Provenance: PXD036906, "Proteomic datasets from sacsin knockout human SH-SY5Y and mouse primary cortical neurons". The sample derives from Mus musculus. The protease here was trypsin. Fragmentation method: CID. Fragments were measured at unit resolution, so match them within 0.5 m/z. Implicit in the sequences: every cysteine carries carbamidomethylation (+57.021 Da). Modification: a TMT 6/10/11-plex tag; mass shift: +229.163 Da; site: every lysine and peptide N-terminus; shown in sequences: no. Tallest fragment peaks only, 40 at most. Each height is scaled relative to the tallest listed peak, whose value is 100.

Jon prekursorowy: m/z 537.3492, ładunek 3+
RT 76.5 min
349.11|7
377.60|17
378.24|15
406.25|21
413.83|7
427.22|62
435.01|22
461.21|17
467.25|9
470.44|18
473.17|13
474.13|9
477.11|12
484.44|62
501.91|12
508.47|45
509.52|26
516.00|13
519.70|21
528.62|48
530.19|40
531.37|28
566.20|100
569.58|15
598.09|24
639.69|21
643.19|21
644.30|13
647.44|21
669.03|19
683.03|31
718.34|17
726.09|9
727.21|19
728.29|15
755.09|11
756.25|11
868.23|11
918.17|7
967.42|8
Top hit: LRELLIIGGVAAR
How sure: 99%
PTMs: only the fixed ones
Chemical formula: C70[13C]4H133N20[15N]O18
Error: +1.0 ppm
Backbone bonds with an ion: 7 of 12
Protein match: ATP-dependent RNA helicase DDX1 (Ddx1, Q91VR5)
Residues: 318-330
Neutral mass: 1609.026 Da
Residues the ladder does not order: L1-I6
Explained peaks: {"473.17": "y5", "484.44": "b6^2+", "530.19": "y6", "569.58": "b8^2+", "598.09": "b9^2+", "643.19": "y7", "647.44": "b10^2+", "683.03": "b11^2+", "718.34": "b12^2+", "967.42": "b6"}